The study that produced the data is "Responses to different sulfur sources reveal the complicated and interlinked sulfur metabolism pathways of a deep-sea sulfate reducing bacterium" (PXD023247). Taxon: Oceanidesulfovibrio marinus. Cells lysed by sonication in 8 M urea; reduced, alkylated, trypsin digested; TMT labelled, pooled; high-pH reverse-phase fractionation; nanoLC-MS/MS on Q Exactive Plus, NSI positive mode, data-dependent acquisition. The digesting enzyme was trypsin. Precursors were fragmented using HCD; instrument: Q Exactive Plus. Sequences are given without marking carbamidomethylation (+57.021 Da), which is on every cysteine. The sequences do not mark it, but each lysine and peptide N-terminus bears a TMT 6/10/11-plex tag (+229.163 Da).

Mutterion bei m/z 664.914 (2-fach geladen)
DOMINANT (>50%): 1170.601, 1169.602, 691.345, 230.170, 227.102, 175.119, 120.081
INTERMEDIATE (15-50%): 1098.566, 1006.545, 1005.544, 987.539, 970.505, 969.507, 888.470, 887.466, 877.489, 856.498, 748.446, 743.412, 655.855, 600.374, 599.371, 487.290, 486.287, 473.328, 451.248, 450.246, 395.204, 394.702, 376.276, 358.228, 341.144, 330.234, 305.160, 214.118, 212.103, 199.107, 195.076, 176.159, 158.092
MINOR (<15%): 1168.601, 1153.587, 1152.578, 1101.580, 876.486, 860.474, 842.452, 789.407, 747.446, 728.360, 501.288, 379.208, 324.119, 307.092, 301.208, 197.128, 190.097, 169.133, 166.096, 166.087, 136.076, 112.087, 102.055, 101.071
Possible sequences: {"AAEIELPK": "90%"}
Formula: C55[13C]8H107N11[15N]2O17
Theoretical neutral mass: 1327.8117 Da
Explained intensity: 16%
Residues whose order the peaks leave open: A2-E3
Peak identities: y1 376.276; y2 473.328; y4++ 358.228; b1 301.208; b3 501.288; b5 743.412; b6 856.498; E immonium 102.055; intact tag 230.170